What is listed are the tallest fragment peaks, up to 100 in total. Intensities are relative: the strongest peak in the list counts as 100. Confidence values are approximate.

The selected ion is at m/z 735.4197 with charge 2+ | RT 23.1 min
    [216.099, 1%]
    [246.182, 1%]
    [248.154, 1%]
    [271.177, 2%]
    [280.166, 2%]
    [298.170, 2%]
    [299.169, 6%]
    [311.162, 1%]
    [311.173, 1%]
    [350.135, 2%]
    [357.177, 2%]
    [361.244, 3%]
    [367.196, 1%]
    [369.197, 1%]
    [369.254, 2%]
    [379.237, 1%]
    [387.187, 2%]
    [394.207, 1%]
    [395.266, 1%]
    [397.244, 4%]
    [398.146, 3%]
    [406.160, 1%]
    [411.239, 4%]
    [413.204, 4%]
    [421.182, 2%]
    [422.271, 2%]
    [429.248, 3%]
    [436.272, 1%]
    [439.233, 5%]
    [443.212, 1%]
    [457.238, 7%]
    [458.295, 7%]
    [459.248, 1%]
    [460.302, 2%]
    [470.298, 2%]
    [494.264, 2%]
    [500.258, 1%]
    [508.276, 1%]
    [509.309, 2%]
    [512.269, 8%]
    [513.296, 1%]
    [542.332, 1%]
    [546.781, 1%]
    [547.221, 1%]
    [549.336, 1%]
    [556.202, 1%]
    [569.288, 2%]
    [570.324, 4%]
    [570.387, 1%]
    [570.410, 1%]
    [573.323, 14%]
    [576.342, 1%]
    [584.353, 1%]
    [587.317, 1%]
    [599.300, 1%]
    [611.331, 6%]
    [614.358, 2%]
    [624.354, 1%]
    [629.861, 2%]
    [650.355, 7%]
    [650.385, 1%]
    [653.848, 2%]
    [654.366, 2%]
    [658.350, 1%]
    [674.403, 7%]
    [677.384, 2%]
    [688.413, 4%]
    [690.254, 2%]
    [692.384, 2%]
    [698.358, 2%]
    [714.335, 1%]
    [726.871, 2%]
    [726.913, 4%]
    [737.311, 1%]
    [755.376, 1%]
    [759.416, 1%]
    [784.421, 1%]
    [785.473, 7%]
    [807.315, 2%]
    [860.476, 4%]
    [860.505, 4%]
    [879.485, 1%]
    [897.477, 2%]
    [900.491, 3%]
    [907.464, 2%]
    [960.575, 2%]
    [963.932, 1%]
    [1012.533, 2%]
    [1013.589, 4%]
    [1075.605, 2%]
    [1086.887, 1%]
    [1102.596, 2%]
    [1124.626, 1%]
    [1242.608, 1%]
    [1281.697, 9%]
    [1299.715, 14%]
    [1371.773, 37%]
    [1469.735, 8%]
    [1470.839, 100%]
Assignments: 361.24 (y3 +LTK), 458.30 (y4 +P), 573.32 (y5 +D), 785.47 (y7 +VL), 900.49 (y8 +D), 1013.59 (y9 +I), 1299.72 (y12 +QSA), 650.36 (y12^2+), 299.17 (b3 +GLQ), 457.24 (b5 +SA), 570.32 (b6 +I), 784.42 (b8 +DV), 1012.53 (b10 +LD), 1281.70 (y12-H2O), 439.23 (b5-H2O), 879.49 (b9-H2O), 271.18 (a3), 429.25 (a5), 542.33 (a6), 726.91 (precursor-NH3^2+), 387.19 (internal SAID), 443.21 (internal DVLD)
Best candidate: GLQSAIDVLDPLTK [90%]
Chemical formula: C65H112N16O22; Theoretical neutral mass: 1468.8137 Da; Protein: 26S proteasome regulatory subunit RPN2 (RPN2, P32565)

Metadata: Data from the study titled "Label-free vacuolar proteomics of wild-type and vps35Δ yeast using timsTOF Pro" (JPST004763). The sample material stems from Saccharomyces cerevisiae. Sample details: strain: BY4741; material: isolated vacuoles; genotype: vps35 deletion; time: stationary phase. The sample was digested using trypsin. For these measurements the instrument was timsTOF Pro.